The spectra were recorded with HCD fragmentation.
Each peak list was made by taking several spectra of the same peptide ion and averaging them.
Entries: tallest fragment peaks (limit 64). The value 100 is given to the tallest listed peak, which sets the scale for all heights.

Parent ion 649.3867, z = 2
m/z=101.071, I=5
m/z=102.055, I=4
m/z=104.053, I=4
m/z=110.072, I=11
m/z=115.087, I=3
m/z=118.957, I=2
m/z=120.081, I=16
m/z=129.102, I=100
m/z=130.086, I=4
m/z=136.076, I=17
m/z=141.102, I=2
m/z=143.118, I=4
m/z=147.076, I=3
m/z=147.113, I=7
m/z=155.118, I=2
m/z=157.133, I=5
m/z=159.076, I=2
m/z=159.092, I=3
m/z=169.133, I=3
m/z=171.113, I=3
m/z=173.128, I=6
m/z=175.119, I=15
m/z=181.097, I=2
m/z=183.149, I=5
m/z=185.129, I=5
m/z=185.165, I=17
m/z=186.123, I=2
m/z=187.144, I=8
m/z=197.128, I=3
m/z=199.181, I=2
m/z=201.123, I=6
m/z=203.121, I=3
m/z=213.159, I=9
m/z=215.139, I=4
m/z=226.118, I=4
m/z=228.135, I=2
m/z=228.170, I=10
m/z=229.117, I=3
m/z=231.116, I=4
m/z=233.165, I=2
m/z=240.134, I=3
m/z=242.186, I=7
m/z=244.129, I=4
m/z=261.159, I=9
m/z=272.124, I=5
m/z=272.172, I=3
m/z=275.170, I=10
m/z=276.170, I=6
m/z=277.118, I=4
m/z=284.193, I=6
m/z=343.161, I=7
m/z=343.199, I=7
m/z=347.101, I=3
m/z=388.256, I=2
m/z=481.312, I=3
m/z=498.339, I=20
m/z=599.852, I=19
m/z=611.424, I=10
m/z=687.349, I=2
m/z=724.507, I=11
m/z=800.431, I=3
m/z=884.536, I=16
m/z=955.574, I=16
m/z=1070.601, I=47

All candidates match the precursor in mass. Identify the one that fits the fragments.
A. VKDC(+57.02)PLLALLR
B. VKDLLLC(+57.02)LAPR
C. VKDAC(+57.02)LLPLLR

Option: C; peptide: VKDAC(+57.02)LLPLLR.

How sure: near certain
Peak assignments: 175.119 (y(1)) | 228.170 (b(2)) | 343.199 (b(3)) | 347.101 (DAC(+57.02) internal) | 481.312 (y(4)-NH3) | 498.339 (y(4)) | 599.852 (y(10)++) | 611.424 (y(5)) | 687.349 (b(6)) | 724.507 (y(6)) | 800.431 (b(7)) | 884.536 (y(7)) | 955.574 (y(8)) | 1070.601 (y(9))